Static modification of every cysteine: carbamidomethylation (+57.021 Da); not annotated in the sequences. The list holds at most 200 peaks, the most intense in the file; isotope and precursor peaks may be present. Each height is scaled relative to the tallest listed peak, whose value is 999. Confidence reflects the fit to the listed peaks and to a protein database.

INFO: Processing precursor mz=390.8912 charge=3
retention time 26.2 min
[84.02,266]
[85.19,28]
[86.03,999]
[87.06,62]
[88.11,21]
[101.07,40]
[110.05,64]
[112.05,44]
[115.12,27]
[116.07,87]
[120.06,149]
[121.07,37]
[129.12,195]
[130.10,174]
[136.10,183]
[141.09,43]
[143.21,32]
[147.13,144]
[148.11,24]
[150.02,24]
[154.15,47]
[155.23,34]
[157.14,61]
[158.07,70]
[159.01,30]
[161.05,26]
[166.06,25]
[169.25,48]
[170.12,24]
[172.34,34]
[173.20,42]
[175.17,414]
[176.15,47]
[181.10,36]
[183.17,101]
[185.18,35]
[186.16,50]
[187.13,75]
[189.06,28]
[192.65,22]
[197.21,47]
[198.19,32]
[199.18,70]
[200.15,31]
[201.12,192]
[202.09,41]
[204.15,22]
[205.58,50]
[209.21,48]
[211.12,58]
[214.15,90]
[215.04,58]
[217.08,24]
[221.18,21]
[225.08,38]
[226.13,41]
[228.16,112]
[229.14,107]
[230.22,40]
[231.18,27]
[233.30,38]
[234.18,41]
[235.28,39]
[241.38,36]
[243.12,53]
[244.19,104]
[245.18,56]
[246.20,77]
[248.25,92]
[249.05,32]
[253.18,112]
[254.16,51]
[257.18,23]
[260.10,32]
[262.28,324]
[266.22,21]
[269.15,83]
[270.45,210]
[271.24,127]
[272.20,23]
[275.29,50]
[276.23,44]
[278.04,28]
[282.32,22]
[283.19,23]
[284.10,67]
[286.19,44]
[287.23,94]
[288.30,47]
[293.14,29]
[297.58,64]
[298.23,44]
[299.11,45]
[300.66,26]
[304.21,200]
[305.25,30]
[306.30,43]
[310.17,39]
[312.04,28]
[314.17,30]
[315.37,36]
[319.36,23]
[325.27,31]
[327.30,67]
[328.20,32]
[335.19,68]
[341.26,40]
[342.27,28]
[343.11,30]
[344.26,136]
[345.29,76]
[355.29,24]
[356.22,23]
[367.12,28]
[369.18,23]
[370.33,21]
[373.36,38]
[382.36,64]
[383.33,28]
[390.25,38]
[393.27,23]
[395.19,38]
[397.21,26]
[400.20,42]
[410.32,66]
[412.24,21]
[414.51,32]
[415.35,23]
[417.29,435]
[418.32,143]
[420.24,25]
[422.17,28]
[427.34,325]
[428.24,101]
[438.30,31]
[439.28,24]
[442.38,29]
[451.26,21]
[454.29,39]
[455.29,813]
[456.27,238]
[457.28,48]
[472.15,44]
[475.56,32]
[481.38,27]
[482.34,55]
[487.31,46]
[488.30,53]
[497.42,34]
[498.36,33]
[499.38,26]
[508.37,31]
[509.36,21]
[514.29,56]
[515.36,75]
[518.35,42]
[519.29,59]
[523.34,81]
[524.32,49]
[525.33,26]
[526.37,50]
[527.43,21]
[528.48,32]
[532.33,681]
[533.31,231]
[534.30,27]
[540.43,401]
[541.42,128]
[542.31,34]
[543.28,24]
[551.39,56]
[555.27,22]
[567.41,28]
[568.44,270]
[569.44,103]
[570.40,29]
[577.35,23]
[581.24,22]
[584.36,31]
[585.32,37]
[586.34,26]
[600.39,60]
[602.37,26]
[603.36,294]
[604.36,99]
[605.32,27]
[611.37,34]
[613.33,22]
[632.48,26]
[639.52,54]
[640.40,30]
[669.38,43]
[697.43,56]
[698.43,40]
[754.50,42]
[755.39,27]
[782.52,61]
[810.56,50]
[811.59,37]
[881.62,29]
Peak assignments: y1 +R 175.17; y2 +E 304.21; y3 +L 417.29; y4 +D 532.33; y5 +A 603.36; b3 +LRG 327.30; b4 +Q 455.29; b4²⁺ 228.16; b5 +L 568.44; b7 +AD 754.50; y2-NH3 287.23; b2-NH3 253.18; a4 427.34; immonium L/I 86.03; y3 iso1 418.32; b4 iso1 456.27; y4 iso1 533.31; b5 iso1 569.44; y5 iso1 604.36
Top hit: LRGQLADLER (confident)
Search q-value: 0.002 | Taxon: Toxoplasma gondii

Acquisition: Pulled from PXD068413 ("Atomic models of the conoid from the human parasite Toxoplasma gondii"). Organism of origin: Toxoplasma gondii. Cryo-EM structures of the Toxoplasma gondii conoid complexes were determined and conoid proteins identified. Proteomics of isolated conoid preparations (gel-separated, pooled sections) supported protein identification; a single run is deposited. Isolated conoid preparation run on 12% Bis-Tris SDS-PAGE, lanes cut into three sections and pooled, in-gel trypsin digestion; 2 h gradient on C18 CSH nanocolumn, Orbitrap Eclipse OT-IT-HCD. The proteins were cleaved with trypsin. The peptides were measured on Orbitrap Eclipse. The fragment scans are low resolution (about ±0.5 m/z).